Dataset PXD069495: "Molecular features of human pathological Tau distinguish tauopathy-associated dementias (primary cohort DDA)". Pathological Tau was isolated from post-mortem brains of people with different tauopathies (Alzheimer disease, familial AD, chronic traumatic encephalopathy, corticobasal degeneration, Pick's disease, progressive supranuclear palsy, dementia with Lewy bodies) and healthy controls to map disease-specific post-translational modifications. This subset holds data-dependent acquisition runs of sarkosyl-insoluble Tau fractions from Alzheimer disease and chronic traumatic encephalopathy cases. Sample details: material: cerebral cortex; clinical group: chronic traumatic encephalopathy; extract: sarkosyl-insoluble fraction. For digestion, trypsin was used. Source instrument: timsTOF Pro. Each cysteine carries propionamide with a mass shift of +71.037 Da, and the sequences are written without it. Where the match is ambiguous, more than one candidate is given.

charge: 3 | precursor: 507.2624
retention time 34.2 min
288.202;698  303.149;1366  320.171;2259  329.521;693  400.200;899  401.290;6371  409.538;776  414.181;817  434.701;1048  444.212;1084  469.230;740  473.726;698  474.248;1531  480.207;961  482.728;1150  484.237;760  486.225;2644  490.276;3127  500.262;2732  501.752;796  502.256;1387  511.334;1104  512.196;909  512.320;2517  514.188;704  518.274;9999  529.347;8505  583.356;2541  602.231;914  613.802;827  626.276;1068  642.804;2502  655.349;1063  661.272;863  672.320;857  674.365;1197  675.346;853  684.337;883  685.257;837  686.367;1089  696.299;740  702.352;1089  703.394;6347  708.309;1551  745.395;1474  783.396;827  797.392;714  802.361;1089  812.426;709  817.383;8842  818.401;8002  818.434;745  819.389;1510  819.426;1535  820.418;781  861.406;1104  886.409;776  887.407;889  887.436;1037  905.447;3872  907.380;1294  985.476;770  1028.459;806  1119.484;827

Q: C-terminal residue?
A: R, arginine.

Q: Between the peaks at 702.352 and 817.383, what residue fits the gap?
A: The spacing of 115.031 matches aspartate (D), whose residue mass is 115.027.

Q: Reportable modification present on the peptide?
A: None.

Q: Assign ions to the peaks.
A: 288.202: y2 | 401.290: y3 | 529.347: y4 | 703.394: y5 | 818.434: y6 | 905.447: y7 | 501.752: y8++ | 320.171: b2 | 518.274: b4 | 702.352: b6 | 817.383: b7 | 1119.484: b9 | 511.334: y4-H2O | 512.320: y4-NH3 | 686.367: y5-NH3 | 887.436: y7-H2O | 985.476: y8-NH3 | 303.149: b2-NH3 | 400.200: b3-NH3 | 500.262: b4-H2O | 684.337: b6-H2O | 490.276: a4 | 674.365: a6

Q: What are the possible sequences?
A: YRPTPSDCQLLR (prob. 0.99)

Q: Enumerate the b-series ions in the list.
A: b2, b4, b6, b7 and b9.

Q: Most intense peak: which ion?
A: The signal at m/z 518.274 corresponds to b4, namely the first 4 residues (YRPT), charge 1+.

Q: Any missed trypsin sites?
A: No.